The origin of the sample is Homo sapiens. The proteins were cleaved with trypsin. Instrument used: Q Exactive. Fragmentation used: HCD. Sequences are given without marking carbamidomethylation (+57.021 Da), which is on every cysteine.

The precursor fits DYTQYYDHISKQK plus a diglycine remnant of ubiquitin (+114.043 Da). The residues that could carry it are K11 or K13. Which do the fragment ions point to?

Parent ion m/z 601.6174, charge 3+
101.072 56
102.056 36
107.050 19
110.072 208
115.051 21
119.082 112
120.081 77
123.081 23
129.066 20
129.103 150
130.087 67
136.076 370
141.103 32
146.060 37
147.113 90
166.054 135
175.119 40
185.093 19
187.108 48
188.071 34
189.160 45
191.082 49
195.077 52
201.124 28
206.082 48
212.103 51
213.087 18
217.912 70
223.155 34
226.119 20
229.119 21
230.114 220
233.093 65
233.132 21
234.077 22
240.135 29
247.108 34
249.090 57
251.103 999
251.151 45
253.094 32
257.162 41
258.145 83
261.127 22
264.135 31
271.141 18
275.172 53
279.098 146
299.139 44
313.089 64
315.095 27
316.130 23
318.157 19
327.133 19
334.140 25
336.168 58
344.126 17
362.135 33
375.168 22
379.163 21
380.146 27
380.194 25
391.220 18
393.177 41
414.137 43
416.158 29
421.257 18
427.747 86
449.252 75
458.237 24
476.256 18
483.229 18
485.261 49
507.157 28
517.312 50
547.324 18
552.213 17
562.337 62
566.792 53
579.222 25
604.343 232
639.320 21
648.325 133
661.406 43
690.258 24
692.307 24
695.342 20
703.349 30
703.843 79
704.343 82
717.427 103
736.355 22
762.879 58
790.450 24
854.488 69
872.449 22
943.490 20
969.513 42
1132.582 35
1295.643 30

The modified site is K11, giving DYTQYYDHISK(+114.04)QK. The modification must be on K11, not on K13, to fit y1 at 147.113 and y2 at 275.172.

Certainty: 99%
Marked peaks:
immonium Q 101.072
immonium H 110.072
y1-H2O 129.103
y1-NH3 130.087
immonium Y 136.076
y1 147.113
internal IS 201.124
internal TQ-H2O 212.103
internal HI-CO 223.155
internal TQ 230.114
a2 251.103
internal HI 251.151
internal DH 253.094
y2-H2O 257.162
y2-NH3 258.145
y2 275.172
b2 279.098
internal YY-CO 299.139
internal YY 327.133
b3-H2O 362.135
internal YTQ-H2O 375.168
b3 380.146
internal YTQ 393.177
internal YDH 416.158
y6++ 427.747
internal SK(+114.04)Q 458.237
y7-H2O++ 476.256
y7++ 485.261
y3 517.312
y8++ 566.792
internal YYDH 579.222
y4 604.343
y9-H2O++ 639.320
y9++ 648.325
y10-H2O++ 703.349
y10-NH3++ 703.843
y10-NH3++ isotope 704.343
y5 717.427
y11++ 762.879
y6 854.488
y7 969.513
y8 1132.582
y9 1295.643